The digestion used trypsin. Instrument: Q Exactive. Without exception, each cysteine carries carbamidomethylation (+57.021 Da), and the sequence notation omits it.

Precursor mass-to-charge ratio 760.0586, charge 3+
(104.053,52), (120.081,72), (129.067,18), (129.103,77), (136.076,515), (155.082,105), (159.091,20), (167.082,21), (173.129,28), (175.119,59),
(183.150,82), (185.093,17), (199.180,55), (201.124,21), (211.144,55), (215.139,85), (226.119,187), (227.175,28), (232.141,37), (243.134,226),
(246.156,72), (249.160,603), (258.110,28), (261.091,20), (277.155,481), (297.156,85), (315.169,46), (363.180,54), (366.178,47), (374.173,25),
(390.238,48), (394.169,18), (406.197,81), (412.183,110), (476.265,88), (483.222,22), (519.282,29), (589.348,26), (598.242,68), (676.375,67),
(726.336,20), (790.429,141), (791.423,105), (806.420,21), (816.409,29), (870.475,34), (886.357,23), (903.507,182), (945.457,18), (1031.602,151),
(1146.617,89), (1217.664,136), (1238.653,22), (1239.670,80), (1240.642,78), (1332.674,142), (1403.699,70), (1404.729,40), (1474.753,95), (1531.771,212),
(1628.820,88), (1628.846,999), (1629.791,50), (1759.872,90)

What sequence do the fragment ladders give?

Since the precursor at m/z 760.0586 has charge 3+, its neutral mass is 2277.154 Da.

y ions: C-terminus first, starting mass water plus a proton (19.018):
y1 175.119: +156.101 = R
y2 232.141: +57.022 = G
y3 363.180: +131.039 = M
y4 476.265: +113.085 = L/I
y5 589.348: +113.083 = L/I
y6 676.375: +87.027 = S
y7 790.429: +114.054 = N
y8 903.507: +113.078 = L/I
y9 1031.602: +128.095 = K
y10 1146.617: +115.015 = D
y11 1217.664: +71.047 = A
y12 1332.674: +115.010 = D
y14 1474.753: +142.079 = possibly A + A
y15 1531.771: +57.018 = G
y17 1759.872: +228.101 = a gap consistent with D + L/I, or E + V, or M + P, or N + N
Spacing between the final y ion and MH+: 518.29 = an open gap

b ladder (N-terminus first), start = proton (1.007):
b2 277.155: +276.148 = a gap consistent with L/I + Y
b3 390.238: +113.083 = L/I
b4 519.282: +129.044 = E

What the steps support is [276.148]LE[228.101]G[142.079]DADKLNSLLMGR; they leave the rest open. L stands for leucine or isoleucine, which have the same mass.

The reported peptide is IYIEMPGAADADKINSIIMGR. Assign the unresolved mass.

IY weighs 276.147, for the gap of 276.148.
MP weighs 228.093, for the gap of 228.101.
AA weighs 142.074, for the gap of 142.079.
Its calculated mass is 2277.150 Da, and the precursor gives 2277.154.

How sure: very strong
Identified fragments:
104.05 imm M
129.07 int. GA
136.08 imm Y
155.08 int. PG
173.13 int. SI-CO
175.12 y1
199.18 int. II-CO
201.12 int. SI
215.14 int. IE-CO
226.12 int. PGA
227.18 int. II
232.14 y2
243.13 int. IE
249.16 a2
258.11 int. AAD
261.09 int. EM
277.16 b2
297.16 int. PGAA
363.18 y3
374.17 int. IEM
390.24 b3
406.20 int. YIE
412.18 int. PGAAD
476.27 y4
483.22 int. PGAADA
519.28 b4
589.35 y5
676.38 y6
790.43 y7
806.42 y16-NH3^2
903.51 y8
1031.60 y9
1146.62 y10
1217.66 y11
1332.67 y12
1474.75 y14
1531.77 y15
1628.85 y16
1759.87 y17